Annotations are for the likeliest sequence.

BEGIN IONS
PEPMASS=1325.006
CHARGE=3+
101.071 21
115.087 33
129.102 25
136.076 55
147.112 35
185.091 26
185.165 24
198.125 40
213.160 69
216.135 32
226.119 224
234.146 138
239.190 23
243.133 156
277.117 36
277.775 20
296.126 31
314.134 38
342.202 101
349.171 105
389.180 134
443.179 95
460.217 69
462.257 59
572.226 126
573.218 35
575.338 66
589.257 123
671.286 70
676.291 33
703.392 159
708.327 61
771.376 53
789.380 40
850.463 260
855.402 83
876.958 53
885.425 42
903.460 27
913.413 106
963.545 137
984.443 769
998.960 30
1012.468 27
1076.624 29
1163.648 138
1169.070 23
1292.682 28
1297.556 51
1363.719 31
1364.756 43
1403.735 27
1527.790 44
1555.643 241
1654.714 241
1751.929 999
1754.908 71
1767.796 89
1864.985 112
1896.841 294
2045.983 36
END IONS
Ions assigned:
- y1, 147.112
- y2, 234.146
- y3, 349.171
- y4, 462.257
- y5, 575.338
- y7, 703.392
- y8, 850.463
- y9, 963.545
- y10, 1076.624
- y11, 1163.648
- y12, 1292.682
- y13, 1363.719
- y16, 1751.929
- y17, 1864.985
- b6, 708.327
- b7, 855.402
- b8, 984.443
- b11, 1297.556
- b13, 1555.643
- b14, 1654.714
- b15, 1767.796
- b16, 1896.841
- y1-H2O, 129.102
- y2-H2O, 216.135
- internal-PS, 185.091
- internal-VL-CO, 185.165
- internal-VL, 213.160
- internal-PQ, 226.119
- internal-LE, 243.133
- internal-EF, 277.117
- internal-EPS, 314.134
- internal-EVL, 342.202
- internal-PQY, 389.180
- internal-PQYA, 460.217
- internal-PQYAE, 589.257
- internal-PSEEEV, 671.286
- internal-PQYAES, 676.291
- Imm-Q, 101.071
- Imm-Y, 136.076
Top hit: RTASYEFEPSEEEVLEVLLPQYAESLIFGALLDSK, probability 99%
Formula: C181H278N40O60
Monoisotopic mass: 3971.9932 Da
Share of listed intensity explained: 84%
Bond coverage: 22 of 34
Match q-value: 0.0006
Measured neutral mass: 3971.996 Da
Stretches of unproven order: R1-E6, P9-E11, V17-L18, P20-Y22, G29-A30

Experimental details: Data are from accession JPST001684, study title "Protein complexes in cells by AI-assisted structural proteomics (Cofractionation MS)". The sample was sourced from Bacillus subtilis subsp. subtilis str. 168. The sample: strain: 168. Proteins were subjected to digestion with trypsin. Which instrument? Q Exactive.